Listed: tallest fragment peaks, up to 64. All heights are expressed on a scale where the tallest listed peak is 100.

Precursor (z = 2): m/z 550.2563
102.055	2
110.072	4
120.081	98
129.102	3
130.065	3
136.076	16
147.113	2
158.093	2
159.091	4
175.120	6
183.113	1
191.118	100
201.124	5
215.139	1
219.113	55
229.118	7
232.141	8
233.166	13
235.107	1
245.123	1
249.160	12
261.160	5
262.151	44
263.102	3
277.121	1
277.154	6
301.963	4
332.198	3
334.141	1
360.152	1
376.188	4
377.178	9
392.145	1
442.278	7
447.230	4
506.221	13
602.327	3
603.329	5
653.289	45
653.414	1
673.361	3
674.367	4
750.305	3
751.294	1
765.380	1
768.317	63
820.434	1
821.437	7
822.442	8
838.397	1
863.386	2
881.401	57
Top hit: AFLDFEDSR
Conf.: very high, 99%
Chemical formula: C49H70N12O17 | Monoisotopic mass: 1098.4982 Da | Mass error: -0.1 ppm | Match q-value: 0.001 | Specificity: one end was not made by the enzyme | Residues the ladder does not order: A1-F2
Interpreted peaks: 102.055: immonium E; 120.081: immonium F; 158.093: y1-NH3; 175.120: y1; 191.118: a2; 201.124: LD-CO internal; 219.113: b2; 229.118: LD internal; 233.166: FL-CO internal; 235.107: DF-CO internal; 245.123: y2-NH3; 261.160: FL internal; 262.151: y2; 263.102: DF internal; 332.198: b3; 360.152: y3-NH3; 376.188: FLD internal; 377.178: y3; 392.145: DFE internal; 506.221: y4; 653.289: y5; 750.305: y6-H2O; 751.294: y6-NH3; 768.317: y6; 863.386: y7-H2O; 881.401: y7

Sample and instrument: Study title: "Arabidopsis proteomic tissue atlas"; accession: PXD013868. The sample was taken from Arabidopsis thaliana. The peptides result from digestion with trypsin. MS/MS on Q Exactive HF, fragmentation by HCD.